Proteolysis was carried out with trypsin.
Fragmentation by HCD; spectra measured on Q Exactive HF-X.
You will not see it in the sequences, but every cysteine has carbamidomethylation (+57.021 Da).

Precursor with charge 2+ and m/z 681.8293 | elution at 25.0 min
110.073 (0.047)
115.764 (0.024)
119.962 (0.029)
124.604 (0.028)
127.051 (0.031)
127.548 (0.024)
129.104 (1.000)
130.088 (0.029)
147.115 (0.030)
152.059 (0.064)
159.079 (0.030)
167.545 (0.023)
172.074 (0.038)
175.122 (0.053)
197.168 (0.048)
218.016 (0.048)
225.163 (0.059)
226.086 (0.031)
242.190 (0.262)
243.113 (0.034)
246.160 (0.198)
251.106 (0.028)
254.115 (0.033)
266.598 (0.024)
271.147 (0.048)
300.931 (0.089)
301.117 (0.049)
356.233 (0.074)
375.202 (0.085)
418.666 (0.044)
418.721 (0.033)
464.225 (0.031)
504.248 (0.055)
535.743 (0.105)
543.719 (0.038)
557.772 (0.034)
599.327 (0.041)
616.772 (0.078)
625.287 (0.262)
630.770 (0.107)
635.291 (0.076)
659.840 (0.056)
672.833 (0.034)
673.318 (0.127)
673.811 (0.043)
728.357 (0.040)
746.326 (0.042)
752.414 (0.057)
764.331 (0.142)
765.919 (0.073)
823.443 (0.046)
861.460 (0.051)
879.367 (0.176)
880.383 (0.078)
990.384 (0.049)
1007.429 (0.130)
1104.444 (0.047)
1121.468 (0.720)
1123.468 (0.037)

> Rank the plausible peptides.
LKNQDEMEEAR 0.99

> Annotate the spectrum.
{"175.122": "y1", "225.163": "b2-NH3", "242.190": "b2", "243.113": "int. NQ", "246.160": "y2", "356.233": "b3", "375.202": "y3", "504.248": "y4", "599.327": "b5", "616.772": "y10-NH3 2+", "625.287": "y10 2+", "635.291": "y5", "672.833": "precursor-H2O 2+", "673.318": "precursor-NH3 2+", "746.326": "y6-H2O", "764.331": "y6", "879.367": "y7", "1007.429": "y8", "1104.444": "y9-NH3", "1121.468": "y9"}

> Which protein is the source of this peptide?
NYN domain-containing protein (MX635_08780, A0AAW8RBN6, Carnobacterium divergens), residues 23 to 33; the same sequence is also encoded elsewhere (other genes: 1).

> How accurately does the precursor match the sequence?
Error in ppm: +14.3 (calculated m/z 681.8195).

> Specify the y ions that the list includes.
y1, y2, y3, y4, y5, y6, y7, y8, y9 and y10.